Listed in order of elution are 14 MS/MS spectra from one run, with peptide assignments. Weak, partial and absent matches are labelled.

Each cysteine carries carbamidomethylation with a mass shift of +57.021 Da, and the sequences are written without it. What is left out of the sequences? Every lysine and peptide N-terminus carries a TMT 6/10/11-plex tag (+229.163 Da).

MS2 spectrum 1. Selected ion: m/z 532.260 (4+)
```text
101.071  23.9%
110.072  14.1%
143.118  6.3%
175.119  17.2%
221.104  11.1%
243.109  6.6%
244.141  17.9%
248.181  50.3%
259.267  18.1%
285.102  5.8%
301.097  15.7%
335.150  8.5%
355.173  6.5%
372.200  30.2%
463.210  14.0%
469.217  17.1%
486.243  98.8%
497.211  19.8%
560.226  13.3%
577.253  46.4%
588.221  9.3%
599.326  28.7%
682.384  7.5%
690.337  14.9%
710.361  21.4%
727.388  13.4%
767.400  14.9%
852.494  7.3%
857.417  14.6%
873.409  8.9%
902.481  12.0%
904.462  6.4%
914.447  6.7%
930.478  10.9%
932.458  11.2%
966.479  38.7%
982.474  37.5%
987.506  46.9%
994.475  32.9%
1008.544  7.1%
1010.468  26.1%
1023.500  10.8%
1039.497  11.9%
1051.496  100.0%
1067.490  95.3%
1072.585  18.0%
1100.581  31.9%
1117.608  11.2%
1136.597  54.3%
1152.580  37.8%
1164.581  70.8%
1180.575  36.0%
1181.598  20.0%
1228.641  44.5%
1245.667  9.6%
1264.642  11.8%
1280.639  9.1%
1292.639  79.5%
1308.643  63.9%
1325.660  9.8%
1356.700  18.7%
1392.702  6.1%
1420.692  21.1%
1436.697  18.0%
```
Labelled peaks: no assignments
Ranked matches: unidentified

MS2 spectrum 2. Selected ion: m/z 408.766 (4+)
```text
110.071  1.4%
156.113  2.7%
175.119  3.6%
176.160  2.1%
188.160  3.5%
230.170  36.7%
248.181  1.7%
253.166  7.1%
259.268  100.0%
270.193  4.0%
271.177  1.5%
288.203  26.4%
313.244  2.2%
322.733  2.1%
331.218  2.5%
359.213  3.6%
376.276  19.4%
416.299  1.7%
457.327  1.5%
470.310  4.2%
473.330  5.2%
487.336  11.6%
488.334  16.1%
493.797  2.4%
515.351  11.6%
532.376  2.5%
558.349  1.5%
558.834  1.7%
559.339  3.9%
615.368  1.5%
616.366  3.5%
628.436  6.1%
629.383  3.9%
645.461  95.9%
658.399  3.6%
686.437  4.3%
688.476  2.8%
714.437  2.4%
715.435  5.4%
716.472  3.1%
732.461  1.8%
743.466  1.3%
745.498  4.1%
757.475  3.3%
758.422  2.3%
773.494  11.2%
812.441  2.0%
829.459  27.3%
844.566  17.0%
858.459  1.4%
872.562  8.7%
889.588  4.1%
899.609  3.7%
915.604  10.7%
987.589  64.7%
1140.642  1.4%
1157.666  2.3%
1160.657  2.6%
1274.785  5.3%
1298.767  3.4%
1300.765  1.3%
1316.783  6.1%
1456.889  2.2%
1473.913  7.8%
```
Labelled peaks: 376.28 y(1)+, 532.38 y(2)+, 645.46 y(3)+, 359.21 b(1)+, 716.47 b(2)+, 773.49 b(3)+, 872.56 b(4)+, 987.59 b(5)+, 515.35 y(2)-NH3+, 628.44 y(3)-NH3+, 743.47 y(4)-NH3+, 331.22 a(1)+, 688.48 a(2)+, 745.50 a(3)+, 844.57 a(4)+, 629.38 int KGVD, 230.17 cleaved tag
Ranked matches:
1) EKGVDIRK: 99%

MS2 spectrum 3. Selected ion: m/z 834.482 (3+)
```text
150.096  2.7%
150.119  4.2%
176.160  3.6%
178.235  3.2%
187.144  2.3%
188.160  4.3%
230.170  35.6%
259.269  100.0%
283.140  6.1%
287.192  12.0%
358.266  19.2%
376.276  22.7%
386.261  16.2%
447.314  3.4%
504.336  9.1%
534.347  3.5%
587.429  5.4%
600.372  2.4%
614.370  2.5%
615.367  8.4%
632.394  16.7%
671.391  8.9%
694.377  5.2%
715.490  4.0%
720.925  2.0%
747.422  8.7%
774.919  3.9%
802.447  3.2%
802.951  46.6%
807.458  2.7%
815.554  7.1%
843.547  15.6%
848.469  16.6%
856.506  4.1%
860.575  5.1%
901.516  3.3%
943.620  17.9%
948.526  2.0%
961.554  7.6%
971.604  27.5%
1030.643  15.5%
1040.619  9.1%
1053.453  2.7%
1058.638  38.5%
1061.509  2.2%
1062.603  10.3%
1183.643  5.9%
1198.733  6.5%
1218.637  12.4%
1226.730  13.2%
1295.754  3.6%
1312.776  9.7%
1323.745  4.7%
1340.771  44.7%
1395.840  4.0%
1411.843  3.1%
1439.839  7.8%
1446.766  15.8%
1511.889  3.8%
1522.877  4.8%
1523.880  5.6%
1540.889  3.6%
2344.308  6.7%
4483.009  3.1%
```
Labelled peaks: no assignments
Ranked matches: not identified

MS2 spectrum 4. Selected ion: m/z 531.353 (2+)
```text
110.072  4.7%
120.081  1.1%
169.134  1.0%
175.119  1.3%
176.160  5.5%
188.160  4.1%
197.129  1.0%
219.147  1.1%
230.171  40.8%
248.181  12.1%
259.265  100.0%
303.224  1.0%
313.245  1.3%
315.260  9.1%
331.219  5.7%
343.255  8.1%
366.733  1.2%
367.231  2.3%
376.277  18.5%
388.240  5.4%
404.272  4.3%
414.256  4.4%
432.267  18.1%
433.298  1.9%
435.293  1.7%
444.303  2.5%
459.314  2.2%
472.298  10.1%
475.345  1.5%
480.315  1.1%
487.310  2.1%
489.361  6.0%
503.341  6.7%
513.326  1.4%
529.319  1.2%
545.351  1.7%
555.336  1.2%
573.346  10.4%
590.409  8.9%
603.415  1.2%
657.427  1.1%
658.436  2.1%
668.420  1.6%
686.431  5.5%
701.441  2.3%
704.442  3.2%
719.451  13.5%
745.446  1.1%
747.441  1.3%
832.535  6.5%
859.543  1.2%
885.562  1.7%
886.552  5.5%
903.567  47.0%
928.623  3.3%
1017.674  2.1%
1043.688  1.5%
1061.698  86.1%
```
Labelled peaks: no assignments
Ranked matches: no reliable match

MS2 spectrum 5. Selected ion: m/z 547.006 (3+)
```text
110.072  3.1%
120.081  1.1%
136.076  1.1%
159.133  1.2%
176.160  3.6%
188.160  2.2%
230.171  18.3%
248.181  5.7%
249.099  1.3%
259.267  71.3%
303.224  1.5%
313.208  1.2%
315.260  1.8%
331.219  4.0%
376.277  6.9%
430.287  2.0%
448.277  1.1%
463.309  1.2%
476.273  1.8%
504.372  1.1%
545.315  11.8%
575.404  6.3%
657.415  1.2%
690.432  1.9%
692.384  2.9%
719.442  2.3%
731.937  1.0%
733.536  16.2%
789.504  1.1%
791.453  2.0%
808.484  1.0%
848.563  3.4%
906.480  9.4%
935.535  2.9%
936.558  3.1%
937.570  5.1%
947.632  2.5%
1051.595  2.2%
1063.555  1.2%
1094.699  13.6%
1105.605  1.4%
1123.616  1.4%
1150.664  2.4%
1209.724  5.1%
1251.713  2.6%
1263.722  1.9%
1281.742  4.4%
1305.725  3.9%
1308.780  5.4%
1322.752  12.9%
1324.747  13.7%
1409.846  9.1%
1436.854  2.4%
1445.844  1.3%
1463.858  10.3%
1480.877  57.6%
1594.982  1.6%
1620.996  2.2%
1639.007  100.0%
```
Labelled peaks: no assignments
Ranked matches: no confident match

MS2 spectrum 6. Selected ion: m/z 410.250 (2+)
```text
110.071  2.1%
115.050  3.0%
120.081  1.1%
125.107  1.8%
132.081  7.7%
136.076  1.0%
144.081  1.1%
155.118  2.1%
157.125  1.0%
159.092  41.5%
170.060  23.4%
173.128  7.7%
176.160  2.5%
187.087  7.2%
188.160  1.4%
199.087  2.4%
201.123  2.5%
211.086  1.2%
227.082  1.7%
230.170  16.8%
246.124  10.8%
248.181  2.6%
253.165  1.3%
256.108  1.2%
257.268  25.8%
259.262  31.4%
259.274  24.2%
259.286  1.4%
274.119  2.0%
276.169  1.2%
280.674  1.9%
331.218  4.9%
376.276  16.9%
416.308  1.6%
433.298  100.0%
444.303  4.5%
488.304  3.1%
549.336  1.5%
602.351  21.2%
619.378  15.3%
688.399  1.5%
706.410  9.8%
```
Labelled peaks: no assignments
Ranked matches: not identified

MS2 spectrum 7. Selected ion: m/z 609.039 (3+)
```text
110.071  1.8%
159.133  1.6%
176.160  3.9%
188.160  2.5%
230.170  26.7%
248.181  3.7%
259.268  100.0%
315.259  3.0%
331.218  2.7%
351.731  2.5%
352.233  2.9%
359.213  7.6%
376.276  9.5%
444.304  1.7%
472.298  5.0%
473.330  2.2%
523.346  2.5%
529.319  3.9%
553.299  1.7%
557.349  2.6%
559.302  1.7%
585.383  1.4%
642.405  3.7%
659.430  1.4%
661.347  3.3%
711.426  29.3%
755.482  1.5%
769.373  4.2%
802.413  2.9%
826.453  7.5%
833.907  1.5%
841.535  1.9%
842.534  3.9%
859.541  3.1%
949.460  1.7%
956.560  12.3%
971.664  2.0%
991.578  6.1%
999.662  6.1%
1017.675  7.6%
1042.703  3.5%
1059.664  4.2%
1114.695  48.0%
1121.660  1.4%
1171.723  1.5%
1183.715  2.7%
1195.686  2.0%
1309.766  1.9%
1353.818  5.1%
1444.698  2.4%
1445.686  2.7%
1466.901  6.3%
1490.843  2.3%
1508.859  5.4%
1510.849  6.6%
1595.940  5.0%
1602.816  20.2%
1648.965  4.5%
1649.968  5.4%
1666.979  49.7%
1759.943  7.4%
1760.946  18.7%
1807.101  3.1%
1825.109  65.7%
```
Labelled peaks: no assignments
Ranked matches: none found

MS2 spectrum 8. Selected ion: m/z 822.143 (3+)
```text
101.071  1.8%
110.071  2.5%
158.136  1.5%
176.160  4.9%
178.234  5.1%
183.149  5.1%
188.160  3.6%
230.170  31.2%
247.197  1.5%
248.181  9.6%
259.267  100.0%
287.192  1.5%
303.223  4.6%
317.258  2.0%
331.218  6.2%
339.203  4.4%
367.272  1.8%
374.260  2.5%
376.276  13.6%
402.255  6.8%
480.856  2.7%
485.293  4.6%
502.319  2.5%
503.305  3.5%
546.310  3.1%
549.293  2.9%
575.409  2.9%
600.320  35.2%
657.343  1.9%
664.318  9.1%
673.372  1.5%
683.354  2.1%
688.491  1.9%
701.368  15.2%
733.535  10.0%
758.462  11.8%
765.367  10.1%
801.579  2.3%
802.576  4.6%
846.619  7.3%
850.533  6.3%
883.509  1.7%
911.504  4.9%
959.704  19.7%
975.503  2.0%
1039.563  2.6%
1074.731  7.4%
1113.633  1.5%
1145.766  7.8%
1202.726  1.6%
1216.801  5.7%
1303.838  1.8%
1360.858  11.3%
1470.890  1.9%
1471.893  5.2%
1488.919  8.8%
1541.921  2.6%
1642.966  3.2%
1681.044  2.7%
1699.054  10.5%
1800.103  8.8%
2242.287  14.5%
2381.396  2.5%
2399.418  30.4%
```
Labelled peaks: no assignments
Ranked matches: no reliable match

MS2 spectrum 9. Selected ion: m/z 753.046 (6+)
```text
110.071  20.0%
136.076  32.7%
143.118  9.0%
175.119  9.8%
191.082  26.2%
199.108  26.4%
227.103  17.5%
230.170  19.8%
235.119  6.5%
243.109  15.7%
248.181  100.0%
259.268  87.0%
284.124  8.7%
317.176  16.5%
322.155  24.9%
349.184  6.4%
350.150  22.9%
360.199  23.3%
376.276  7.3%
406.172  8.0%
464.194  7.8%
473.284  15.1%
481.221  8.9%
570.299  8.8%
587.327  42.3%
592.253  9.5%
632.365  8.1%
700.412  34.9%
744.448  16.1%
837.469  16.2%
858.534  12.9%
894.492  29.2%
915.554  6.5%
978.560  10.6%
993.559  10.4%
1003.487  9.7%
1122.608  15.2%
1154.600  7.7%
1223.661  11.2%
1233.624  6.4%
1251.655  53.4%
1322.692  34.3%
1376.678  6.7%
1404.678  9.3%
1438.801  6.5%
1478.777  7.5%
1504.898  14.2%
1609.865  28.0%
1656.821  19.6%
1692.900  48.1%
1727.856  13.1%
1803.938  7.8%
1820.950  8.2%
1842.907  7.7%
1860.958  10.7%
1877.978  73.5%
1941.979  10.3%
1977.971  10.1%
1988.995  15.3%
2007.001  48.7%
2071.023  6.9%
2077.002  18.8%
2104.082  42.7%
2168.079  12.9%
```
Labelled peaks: 175.12 y(1)+, 360.20 y(4)+, 473.28 y(5)+, 587.33 y(6)+, 700.41 y(7)+, 837.47 y(8)+, 894.49 y(9)+, 993.56 y(10)+, 1122.61 y(11)+, 570.30 y(6)-NH3+, 110.07 imm H, 136.08 imm Y, 230.17 cleaved tag
Ranked matches:
1) YWNKYPHQTLTASGEAVGLPEGQM[+15.9949]GNSEVGHLNIGAGR: 60%

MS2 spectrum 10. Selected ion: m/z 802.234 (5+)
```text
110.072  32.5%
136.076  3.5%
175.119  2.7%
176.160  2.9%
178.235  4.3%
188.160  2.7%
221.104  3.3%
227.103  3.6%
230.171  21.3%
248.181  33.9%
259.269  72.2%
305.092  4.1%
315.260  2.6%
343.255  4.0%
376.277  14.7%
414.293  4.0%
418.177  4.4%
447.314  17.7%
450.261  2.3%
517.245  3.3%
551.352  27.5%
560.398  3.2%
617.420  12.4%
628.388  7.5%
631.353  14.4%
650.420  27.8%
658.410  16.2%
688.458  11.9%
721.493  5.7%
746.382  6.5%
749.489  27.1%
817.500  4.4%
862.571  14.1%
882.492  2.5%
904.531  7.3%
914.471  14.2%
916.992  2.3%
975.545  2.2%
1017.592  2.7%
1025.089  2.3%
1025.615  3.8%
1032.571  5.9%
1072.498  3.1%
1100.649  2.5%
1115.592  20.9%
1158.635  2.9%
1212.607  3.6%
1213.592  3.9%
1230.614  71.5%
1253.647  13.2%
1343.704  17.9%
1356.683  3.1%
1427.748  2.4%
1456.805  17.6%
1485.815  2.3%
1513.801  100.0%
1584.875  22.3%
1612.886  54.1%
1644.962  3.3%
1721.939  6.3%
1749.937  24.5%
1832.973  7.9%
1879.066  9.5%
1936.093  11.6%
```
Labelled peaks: no assignments
Ranked matches: none found

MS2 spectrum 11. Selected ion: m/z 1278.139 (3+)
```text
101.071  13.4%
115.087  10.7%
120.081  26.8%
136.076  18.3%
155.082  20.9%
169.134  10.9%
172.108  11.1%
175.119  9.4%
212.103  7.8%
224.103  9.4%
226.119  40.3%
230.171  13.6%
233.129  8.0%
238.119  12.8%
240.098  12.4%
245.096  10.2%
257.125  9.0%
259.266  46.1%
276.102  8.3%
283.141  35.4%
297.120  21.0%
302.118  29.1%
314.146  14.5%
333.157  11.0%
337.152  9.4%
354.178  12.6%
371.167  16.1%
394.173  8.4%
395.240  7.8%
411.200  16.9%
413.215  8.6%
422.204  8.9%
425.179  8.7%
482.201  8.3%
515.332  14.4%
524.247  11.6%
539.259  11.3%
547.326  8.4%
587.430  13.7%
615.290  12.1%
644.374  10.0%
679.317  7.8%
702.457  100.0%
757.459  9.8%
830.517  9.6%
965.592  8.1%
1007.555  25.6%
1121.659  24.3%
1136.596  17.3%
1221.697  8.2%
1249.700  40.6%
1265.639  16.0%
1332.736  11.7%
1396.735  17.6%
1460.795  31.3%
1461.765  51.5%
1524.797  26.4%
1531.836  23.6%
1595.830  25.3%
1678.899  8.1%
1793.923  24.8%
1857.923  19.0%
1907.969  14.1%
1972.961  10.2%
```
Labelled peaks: no assignments
Ranked matches: no peptide assigned

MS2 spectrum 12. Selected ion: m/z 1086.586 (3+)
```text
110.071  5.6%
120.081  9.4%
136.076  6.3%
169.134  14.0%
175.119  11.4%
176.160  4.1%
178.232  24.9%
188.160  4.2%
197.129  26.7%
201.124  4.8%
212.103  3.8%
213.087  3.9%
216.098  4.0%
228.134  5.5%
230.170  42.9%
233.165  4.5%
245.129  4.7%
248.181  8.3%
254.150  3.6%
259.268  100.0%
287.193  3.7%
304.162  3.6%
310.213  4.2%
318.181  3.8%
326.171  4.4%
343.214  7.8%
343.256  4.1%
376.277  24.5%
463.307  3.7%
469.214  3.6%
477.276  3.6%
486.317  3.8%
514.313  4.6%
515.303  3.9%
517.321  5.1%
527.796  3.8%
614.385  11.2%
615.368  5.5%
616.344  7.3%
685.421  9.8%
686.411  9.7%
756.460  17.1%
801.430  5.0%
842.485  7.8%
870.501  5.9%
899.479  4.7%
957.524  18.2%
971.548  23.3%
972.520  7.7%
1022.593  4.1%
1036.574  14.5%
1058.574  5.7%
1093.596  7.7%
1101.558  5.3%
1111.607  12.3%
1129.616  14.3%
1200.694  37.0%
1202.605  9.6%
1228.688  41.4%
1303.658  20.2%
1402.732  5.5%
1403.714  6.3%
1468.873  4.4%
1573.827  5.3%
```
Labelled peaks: no assignments
Ranked matches: no confident match

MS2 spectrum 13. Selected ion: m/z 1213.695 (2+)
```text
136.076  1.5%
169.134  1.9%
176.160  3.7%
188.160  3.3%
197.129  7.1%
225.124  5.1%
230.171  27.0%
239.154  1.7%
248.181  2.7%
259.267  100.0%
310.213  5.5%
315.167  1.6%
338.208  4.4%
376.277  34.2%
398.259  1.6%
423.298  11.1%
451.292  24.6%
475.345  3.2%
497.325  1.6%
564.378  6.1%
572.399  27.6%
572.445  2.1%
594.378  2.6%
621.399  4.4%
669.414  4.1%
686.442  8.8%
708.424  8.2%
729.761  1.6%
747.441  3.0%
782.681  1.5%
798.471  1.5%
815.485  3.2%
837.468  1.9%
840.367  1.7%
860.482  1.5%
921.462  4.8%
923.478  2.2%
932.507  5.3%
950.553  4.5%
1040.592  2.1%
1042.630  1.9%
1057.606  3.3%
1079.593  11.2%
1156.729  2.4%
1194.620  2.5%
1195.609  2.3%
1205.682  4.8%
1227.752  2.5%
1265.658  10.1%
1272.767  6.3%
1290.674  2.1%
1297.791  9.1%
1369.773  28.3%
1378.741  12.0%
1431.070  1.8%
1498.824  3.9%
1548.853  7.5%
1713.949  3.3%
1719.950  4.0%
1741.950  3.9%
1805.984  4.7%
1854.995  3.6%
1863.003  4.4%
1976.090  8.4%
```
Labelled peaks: no assignments
Ranked matches: unidentified

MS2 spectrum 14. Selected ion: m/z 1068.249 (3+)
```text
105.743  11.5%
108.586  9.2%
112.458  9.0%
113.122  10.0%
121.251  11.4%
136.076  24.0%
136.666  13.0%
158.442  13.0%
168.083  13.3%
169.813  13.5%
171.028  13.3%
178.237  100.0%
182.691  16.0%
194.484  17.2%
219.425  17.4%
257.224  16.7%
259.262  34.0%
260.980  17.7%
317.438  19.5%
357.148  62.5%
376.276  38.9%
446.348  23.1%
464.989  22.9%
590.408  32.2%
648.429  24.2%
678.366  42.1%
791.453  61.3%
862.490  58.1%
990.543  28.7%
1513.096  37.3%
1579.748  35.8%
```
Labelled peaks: no assignments
Ranked matches: unidentified

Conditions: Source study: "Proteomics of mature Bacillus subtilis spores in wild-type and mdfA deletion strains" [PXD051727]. Sample source (organism): Bacillus subtilis PY79. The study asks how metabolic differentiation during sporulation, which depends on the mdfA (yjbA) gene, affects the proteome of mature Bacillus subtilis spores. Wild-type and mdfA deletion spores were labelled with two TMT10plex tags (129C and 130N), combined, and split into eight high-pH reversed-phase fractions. Experimental condition: strain: PY79; material: mature spores; extract: high pH reversed-phase peptide fraction; fraction: 5. Proteolysis: trypsin. Instrument used: Orbitrap Fusion.